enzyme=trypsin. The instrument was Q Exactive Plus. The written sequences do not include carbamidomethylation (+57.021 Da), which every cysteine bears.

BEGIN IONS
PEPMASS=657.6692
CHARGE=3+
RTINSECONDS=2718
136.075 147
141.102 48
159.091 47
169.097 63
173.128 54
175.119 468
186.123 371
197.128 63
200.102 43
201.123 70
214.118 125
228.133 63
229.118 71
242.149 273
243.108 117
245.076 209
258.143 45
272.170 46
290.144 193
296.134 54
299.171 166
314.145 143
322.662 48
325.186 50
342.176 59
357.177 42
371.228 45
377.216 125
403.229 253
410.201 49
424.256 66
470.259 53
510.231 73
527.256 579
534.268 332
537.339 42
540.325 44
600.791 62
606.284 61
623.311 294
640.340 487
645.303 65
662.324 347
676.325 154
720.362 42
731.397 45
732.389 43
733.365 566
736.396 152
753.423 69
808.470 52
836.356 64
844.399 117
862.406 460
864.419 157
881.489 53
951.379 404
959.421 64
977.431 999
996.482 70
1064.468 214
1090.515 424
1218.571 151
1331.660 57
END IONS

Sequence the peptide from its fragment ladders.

The precursor at m/z 657.6692 with charge 3+ has a neutral mass of 1969.986 Da.

y series (read from the C-terminus; start 19.018, water plus a proton):
y1 175.119: +156.101 = R
y2 290.144: +115.025 = D
y3 403.229: +113.085 = L/I
y4 534.268: +131.039 = M
y5 662.324: +128.056 = Q
y6 733.365: +71.041 = A
y7 862.406: +129.041 = E
y8 977.431: +115.025 = D
y9 1090.515: +113.084 = L/I
y10 1218.571: +128.056 = Q
y11 1331.660: +113.089 = L/I
Taking the last y ion from MH+ leaves 639.33 = an unread stretch

b series from the N-terminal end, starting value H+ (1.007):
b2 214.118: +213.111 = possibly G + R, or N + V (order not shown)
b3 342.176: +128.058 = Q
b5 527.256: +185.080 = possibly A + N, or G + Q (order not shown)
b6 640.340: +113.084 = L/I
b7 753.423: +113.083 = L/I
b8 881.489: +128.066 = Q

Partial sequence: {213.111}Q{185.080}LLQLDEAQMLDR. Each L may be isoleucine.

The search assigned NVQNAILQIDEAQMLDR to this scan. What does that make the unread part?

Gap 213.111 -> NV (213.111)
Gap 185.080 -> NA (185.080)
The whole peptide comes to 1969.989 Da, against 1969.986 measured.

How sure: confident, 99%
Labelled peaks: 175.119 (y1), 186.123 (a2), 200.102 (AQ internal), 201.123 (ID-CO internal), 214.118 (b2), 228.133 (VQ internal), 229.118 (ID internal), 242.149 (LQ internal), 243.108 (QN internal), 245.076 (DE internal), 290.144 (y2), 299.171 (NAI internal), 314.145 (QNA internal), 322.662 (y5-H2O^2+), 342.176 (b3), 357.177 (QID internal), 403.229 (y3), 470.259 (LQID internal), 510.231 (b5-NH3), 527.256 (b5), 534.268 (y4), 600.791 (y10-H2O^2+), 623.311 (b6-NH3), 640.340 (b6), 645.303 (y5-NH3), 662.324 (y5), 733.365 (y6), 736.396 (b7-NH3), 753.423 (b7), 844.399 (y7-H2O), 862.406 (y7), 881.489 (b8), 959.421 (y8-H2O), 977.431 (y8), 1090.515 (y9), 1218.571 (y10), 1331.660 (y11)